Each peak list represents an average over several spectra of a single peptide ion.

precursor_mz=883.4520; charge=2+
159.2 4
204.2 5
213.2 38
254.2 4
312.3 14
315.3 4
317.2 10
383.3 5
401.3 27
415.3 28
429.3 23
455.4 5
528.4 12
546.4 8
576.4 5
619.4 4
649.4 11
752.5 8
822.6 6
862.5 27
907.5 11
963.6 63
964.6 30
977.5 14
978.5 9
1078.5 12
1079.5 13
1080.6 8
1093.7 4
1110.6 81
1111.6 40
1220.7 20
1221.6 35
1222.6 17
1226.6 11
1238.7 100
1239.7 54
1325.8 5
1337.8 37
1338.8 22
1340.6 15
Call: LSDLVQFTEEALTGSR, 0.90
Modifications: none | Formula: C76H124N20O28 | Share of listed intensity explained: 70%
Peaks accounted for: 862.5 -> y8 | 963.6 -> y9 | 1110.6 -> y10 | 1238.7 -> y11 | 1337.8 -> y12 | 429.3 -> b4 | 528.4 -> b5 | 1093.7 -> y10-NH3 | 1220.7 -> y11-H2O | 1221.6 -> y11-NH3 | 401.3 -> a4 | 964.6 -> y9 M+1 | 1111.6 -> y10 M+1 | 1222.6 -> y11-NH3 M+1 | 1239.7 -> y11 M+1 | 1338.8 -> y12 M+1

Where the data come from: The analysed material came from Zea mays. Fragmentation | HCD. Low-resolution MS/MS; allow 0.5 m/z on fragment masses.